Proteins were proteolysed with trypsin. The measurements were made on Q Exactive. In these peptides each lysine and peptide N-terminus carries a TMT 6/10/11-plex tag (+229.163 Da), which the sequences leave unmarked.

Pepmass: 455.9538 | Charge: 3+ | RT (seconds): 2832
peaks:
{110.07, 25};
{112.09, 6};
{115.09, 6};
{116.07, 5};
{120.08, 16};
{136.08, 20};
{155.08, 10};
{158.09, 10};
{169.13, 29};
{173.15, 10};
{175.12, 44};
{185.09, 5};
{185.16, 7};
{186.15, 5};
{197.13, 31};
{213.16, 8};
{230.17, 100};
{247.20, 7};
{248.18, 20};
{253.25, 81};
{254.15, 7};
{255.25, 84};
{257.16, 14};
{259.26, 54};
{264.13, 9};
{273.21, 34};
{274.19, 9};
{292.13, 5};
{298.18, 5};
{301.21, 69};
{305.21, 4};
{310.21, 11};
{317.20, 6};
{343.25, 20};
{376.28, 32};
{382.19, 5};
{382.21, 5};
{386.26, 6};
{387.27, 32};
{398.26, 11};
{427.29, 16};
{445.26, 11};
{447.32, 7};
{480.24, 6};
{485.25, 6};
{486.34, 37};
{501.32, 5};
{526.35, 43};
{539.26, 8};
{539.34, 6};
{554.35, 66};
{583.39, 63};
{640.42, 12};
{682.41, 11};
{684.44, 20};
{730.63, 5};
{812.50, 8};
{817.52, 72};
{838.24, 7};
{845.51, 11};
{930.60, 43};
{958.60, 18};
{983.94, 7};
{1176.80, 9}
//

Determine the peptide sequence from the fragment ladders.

At charge 3+, a precursor m/z of 455.9538 gives a neutral mass of 1364.840 Da.

With water plus a proton (19.018) as the starting point, the y ladder from the C-terminus reads:
y1 175.12: +156.10 = R
y2 274.19: +99.07 = V
y3 387.27: +113.08 = L/I
y4 486.34: +99.07 = V
y5 583.39: +97.05 = P
y6 684.44: +101.05 = T
y7 812.50: +128.06 = Q
Gap from the last y ion to MH+: 553.35 = an unassigned stretch

b series, reading in from the N-terminus, initial value a proton (1.007):
b1 301.21: +300.20 = A with the terminal +229.16
b2 398.26: +97.05 = P
b? 554.35: +156.09 = a gap that fits R, or G + V (order open)
b? 682.41: +128.06 = Q

These steps get as far as AP[156.09 Da]QTPVLVR, leaving the gaps open. Any L could be I.

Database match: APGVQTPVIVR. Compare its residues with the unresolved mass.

156.09 Da is GV, whose residues add up to 156.090.
The whole peptide comes to 1364.834 Da, against 1364.840 measured.

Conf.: 99%
Peaks accounted for: 112.09: immonium R-NH3, 158.09: y1-NH3, 175.12: y1, 230.17: intact tag, 254.15: PGV internal, 257.16: y2-NH3, 273.21: a1, 274.19: y2, 298.18: TPV internal, 301.21: b1, 310.21: PVI internal, 382.21: PGVQ internal, 387.27: y3, 398.26: b2, 427.29: a3, 486.34: y4, 526.35: a4, 554.35: b4, 583.39: y5, 682.41: b5, 684.44: y6, 812.50: y7